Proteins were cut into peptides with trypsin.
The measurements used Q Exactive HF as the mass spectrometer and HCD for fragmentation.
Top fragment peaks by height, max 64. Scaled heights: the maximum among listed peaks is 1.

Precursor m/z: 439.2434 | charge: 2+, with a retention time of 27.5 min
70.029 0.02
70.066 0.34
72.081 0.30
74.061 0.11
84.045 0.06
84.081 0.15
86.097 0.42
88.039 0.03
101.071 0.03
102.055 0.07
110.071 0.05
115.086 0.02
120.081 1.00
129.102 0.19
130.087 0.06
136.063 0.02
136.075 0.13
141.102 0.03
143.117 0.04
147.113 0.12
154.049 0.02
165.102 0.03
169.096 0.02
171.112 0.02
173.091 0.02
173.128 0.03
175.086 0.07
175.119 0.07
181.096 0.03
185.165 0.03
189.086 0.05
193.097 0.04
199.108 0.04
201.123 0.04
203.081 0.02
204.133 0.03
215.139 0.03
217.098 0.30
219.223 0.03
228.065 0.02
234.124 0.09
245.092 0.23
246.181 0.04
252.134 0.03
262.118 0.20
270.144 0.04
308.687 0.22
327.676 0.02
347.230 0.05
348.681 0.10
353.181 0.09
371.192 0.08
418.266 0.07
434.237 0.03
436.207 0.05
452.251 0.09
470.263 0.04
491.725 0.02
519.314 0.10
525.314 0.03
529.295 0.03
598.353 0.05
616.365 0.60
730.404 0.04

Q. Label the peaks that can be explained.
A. 147.113 (y1 +K), 246.181 (y2 +V), 347.230 (y3 +T), 418.266 (y4 +A), 519.314 (y5 +T), 616.365 (y6 +P), 308.687 (y6 2+), 730.404 (y7 +N), 262.118 (b2 +FN), 129.102 (y1-H2O), 130.087 (y1-NH3), 201.123 (y4-NH3 2+), 598.353 (y6-H2O), 245.092 (b2-NH3), 234.124 (a2), 171.112 (PT-CO internal), 173.091 (TA internal), 181.096 (PT-H2O internal), 199.108 (PT internal), 252.134 (PTA-H2O internal), 270.144 (PTA internal), 371.192 (PTAT internal), 470.263 (PTATV internal), 70.066 (imm. P), 72.081 (imm. V), 74.061 (imm. T), 84.081 (imm. K-NH3), 120.081 (imm. F)

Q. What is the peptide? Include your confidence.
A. FNPTATVK
How sure: secure
Also possible: none close

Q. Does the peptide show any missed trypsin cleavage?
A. None.

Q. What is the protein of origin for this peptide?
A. Hexokinase-1 (HK1, P19367), residues 55 to 62.